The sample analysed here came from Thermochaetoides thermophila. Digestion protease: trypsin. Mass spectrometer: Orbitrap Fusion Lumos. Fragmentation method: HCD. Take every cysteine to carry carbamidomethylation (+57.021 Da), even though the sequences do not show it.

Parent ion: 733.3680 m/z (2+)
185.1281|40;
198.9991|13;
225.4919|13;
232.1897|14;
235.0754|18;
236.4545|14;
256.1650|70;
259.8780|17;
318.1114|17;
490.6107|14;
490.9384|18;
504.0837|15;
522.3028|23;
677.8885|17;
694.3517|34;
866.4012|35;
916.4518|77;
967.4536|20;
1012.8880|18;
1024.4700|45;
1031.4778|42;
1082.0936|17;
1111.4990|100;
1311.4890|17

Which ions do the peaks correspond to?
522.3028 = y4; 694.3517 = y6 +GD; 866.4012 = y8 +GN[+0.9840]; 967.4536 = y9 +T; 1024.4700 = y10 +G; 1111.4990 = y11 +S; 185.1281 = b2 +AI; 256.1650 = b3 +A

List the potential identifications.
AIAVSGTGN[+0.9840]GDSFLR
Match probability: 0.98